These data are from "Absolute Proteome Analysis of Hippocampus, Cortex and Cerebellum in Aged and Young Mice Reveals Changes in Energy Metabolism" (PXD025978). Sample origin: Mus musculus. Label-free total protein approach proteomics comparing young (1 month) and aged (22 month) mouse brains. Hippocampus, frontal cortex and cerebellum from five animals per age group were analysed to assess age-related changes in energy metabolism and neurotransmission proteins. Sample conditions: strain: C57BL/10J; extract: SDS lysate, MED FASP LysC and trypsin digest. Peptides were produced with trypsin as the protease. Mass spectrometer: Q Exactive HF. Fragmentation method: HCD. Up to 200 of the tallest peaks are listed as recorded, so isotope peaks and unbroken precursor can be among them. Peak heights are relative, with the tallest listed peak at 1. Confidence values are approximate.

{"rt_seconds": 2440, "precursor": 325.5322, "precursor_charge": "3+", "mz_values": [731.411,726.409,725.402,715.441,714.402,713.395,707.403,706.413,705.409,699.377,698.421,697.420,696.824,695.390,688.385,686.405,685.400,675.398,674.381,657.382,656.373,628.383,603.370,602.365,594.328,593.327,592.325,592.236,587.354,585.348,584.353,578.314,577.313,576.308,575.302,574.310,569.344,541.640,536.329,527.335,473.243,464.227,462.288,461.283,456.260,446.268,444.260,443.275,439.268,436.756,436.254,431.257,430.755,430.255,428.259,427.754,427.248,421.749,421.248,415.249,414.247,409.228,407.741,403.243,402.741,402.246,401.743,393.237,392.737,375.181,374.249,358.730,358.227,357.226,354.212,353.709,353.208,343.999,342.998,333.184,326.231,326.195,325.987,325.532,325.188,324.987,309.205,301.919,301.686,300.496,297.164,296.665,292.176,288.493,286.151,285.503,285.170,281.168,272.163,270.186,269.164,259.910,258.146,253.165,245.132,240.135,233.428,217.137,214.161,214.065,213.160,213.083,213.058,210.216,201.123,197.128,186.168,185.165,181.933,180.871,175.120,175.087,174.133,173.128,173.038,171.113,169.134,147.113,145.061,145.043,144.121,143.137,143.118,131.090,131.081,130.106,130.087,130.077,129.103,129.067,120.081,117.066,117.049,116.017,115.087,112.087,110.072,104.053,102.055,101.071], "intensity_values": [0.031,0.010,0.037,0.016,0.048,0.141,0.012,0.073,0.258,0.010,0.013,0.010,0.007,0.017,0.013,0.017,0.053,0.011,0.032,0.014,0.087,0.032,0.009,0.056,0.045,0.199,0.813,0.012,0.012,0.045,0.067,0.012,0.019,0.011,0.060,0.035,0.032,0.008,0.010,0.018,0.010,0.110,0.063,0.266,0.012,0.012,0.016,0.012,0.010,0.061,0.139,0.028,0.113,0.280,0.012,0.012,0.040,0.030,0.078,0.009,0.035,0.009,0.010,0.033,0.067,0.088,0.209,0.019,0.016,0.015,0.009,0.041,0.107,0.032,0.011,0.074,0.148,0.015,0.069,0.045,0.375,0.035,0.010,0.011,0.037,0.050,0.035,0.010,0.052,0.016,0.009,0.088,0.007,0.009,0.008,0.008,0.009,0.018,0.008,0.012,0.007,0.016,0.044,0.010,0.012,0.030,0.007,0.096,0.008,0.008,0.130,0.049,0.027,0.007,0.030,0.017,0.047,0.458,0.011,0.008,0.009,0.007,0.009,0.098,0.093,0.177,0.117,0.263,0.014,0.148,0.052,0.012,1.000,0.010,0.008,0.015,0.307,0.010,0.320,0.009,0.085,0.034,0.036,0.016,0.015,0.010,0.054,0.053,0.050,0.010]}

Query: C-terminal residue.
Lysine (K)

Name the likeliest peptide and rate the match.
- GLVLMSRAK (prob. 99%)

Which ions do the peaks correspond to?
- y1, 147.113
- y3, 374.249
- y4, 461.283
- y5, 592.325
- y5++, 296.665
- y6, 705.409
- y6++, 353.208
- y7++, 402.741
- b2, 171.113
- y1-H2O, 129.103
- y1-NH3, 130.087
- y2-NH3, 201.123
- y3-NH3, 357.226
- y4-H2O, 443.275
- y4-NH3, 444.260
- y5-H2O, 574.310
- y5-NH3, 575.302
- y6-NH3, 688.385
- a2, 143.118
- parent+++, 325.532
- LV-CO internal, 185.165
- LV internal, 213.160
- LM-CO internal, 217.137
- LM internal, 245.132
- MSR internal, 375.181
- immonium M, 104.053
- immonium R-NH3, 112.087
- y1-H2O iso1, 130.106
- y1-NH3 iso1, 131.090
- a2 iso1, 144.121
- LV-CO internal iso1, 186.168
- LV internal iso1, 214.161
- y5++ iso1, 297.164
- y6++ iso1, 353.709
- y6++ iso2, 354.212
- y7++ iso1, 403.243
- y4 iso1, 462.288
- y5-NH3 iso1, 576.308
- y5 iso1, 593.327
- y5 iso2, 594.328
- y6 iso1, 706.413

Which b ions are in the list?
b2.